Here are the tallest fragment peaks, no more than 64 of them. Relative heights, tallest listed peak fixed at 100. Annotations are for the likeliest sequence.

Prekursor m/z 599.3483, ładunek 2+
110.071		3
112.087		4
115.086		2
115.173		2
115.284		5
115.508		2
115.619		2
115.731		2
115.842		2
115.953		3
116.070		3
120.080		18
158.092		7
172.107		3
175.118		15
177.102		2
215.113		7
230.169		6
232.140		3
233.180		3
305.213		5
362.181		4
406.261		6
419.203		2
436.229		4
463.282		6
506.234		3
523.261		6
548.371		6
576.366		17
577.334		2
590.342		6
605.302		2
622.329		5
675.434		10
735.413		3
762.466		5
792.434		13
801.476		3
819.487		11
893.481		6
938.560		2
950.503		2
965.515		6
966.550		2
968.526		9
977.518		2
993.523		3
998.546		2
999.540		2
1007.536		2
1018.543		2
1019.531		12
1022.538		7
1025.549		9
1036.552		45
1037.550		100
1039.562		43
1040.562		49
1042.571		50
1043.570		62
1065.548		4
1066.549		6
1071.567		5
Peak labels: 175.118 y1 | 232.140 y2 | 436.229 y4 | 523.261 y5 | 622.329 y6 | 735.413 y7 | 792.434 y8 | 406.261 b1 | 463.282 b2 | 576.366 b3 | 675.434 b4 | 762.466 b5 | 819.487 b6 | 966.550 b7 | 158.092 y1-NH3 | 215.113 y2-NH3 | 362.181 y3-NH3 | 419.203 y4-NH3 | 506.234 y5-NH3 | 605.302 y6-NH3 | 801.476 b6-H2O | 548.371 a3 | 938.560 a7 | 590.342 precursor-H2O++ | 112.087 imm. R-NH3 | 120.080 imm. F | 305.213 whole tag
Interpretation: (tmtpro)-TGIVSGFGR
Assignment confidence: 99%
Lower-ranked matches: none
Modified residues: a TMTpro tag on the N-terminus
Chemical formula: C47[13C]7H89N13[15N]2O15
Calculated monoisotopic mass: 1196.6838 Da
Mass error: -1.5 ppm
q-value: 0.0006
From protein: Coagulation factor X (F10, P00742)
Position in protein: 358-366
Taxon: Homo sapiens
Observed mass: 1196.682 Da

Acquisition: Taxonomy: Homo sapiens. Digestion was done with trypsin. Acquisition details: instrument Orbitrap Exploris 480, fragmentation HCD.